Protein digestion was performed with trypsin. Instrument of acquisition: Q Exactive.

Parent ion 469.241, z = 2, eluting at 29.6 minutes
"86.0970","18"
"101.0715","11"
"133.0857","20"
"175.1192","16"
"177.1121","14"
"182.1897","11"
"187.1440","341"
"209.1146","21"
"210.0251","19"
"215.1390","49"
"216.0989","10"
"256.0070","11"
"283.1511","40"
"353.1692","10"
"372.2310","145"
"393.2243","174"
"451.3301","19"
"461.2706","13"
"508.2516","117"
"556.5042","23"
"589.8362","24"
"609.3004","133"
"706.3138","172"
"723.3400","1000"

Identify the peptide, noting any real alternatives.
1. TLNTDAFR, 99%

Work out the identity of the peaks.
86.10 immonium L/I, 175.12 y1, 187.14 a2, 215.14 b2, 216.10 int NT, 353.17 y6-H2O^2, 393.22 y3, 508.25 y4, 609.30 y5, 706.31 y6-NH3, 723.34 y6

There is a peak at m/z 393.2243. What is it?
m/z 393.2243 represents y3, namely the last 3 residues (AFR), charge 1+.